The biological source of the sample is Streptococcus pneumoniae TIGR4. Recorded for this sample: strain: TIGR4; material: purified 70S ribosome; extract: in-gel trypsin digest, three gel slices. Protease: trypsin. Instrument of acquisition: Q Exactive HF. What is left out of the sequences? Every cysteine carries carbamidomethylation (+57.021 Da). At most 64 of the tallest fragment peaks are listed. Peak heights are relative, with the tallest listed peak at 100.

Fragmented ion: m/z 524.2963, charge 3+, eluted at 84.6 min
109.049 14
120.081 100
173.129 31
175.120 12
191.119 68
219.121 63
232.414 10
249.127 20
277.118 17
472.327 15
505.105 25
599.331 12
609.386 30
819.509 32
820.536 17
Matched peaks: 175.120 (y1) | 472.327 (y4) | 609.386 (y5) | 819.509 (y7) | 191.119 (a2) | 277.118 (FE internal) | 120.081 (imm(F))
First choice: AFVFEGTPIHLIAR [fairly confident]
Mass error: +0.2 ppm
Intensity explained: 59%
Bonds covered: 4 of 13
From protein: GTPase Der (der, P64062)
Residues: 420-433
Residues whose order the peaks leave open: A1-T7, P8-I9, L11-A13